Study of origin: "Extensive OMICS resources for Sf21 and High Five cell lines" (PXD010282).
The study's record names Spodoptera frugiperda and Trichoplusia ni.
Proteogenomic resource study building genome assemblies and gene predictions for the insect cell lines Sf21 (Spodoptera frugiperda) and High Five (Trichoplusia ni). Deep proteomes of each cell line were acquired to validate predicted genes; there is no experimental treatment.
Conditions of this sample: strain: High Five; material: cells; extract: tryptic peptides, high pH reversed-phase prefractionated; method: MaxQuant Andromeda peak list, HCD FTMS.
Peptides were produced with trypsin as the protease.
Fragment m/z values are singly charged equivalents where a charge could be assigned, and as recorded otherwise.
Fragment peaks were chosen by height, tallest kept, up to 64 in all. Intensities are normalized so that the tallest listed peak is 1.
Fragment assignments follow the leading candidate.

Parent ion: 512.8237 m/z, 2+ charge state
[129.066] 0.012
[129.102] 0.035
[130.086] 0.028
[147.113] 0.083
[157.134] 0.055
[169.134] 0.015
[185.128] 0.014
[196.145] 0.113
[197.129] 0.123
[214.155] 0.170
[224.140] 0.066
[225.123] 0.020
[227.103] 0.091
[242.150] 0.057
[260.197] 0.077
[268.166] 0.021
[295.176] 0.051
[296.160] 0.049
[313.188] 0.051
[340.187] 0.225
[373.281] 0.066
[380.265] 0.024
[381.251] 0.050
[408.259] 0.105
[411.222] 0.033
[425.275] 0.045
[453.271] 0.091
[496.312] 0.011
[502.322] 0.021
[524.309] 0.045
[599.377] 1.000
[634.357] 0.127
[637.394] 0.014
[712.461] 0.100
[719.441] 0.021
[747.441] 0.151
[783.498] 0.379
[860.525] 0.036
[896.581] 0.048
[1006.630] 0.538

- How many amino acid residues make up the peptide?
  A total of 9 residues.

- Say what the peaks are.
  129.102 y1-H2O
130.086 y1-NH3
147.113 y1
157.134 internal-LA-CO
185.128 internal-LA
214.155 a2
224.140 b2-H2O
225.123 b2-NH3
227.103 internal-PE
242.150 b2
260.197 y2
295.176 b3-H2O
296.160 b3-NH3
313.188 b3
340.187 internal-IPE
373.281 y3
408.259 b4-H2O
411.222 internal-AIPE
453.271 internal-IPEI
502.322 y4
599.377 y5
634.357 b6-H2O
712.461 y6
747.441 b7-H2O
783.498 y7
860.525 b8-H2O
896.581 y8

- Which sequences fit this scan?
  QLAIPEIIK
Confidence: 99%

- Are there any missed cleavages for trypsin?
  Missed sites: 0.

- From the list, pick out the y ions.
  y1, y2, y3, y4, y5, y6, y7 and y8.

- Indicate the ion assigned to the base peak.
  The ion y5 accounts for m/z 599.377: the last 5 residues (PEIIK), charge 1+.